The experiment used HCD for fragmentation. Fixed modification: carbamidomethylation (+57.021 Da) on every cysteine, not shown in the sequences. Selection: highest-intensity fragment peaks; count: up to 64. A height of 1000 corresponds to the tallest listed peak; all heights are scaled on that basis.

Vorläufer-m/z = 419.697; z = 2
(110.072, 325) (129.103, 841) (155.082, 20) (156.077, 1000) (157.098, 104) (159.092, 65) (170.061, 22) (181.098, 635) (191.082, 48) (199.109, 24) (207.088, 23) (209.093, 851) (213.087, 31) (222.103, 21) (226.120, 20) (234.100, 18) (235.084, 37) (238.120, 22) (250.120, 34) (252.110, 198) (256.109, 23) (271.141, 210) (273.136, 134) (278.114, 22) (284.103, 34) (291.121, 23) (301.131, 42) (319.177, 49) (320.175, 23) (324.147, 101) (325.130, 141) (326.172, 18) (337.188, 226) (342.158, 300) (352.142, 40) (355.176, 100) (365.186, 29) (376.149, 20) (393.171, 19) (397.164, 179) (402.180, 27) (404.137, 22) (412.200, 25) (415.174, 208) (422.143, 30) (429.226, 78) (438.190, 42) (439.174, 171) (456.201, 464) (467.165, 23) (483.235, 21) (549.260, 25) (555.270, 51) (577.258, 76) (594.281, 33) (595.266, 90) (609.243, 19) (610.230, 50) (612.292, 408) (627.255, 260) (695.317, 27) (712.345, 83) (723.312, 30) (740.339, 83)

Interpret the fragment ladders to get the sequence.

A precursor at m/z 419.697 with charge 2+ means a neutral mass of 837.379 Da.

The y series goes from the C-terminus, and its starting value is water plus a proton (19.018):
y1 156.077: +137.059 = H
y2 342.158: +186.081 = W
y3 456.201: +114.043 = N
y4 555.270: +99.069 = V
y5 612.292: +57.022 = G
Step from the final y ion to the whole peptide (MH+): 226.09 = a gap that could be E + P

Result: [226.09 Da]GVNWH, incomplete where a mass is shown.

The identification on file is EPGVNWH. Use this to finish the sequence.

226.09 = EP (calculated 226.095)
The peptide's calculated mass is 837.377 Da.

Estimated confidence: confident, 99%
Ion assignments: imm. H (110.072), internal GV-CO (129.103), internal PG (155.082), y1 (156.077), internal GV (157.098), imm. W (159.092), a2 (199.109), b2-H2O (209.093), internal GVN (271.141), internal NW-CO (273.136), internal NW (301.131), y2-H2O (324.147), y2 (342.158), y6^2 (355.176), b4-H2O (365.186), y3-H2O (438.190), y3-NH3 (439.174), y3 (456.201), y4 (555.270), y5-NH3 (595.266), y5 (612.292)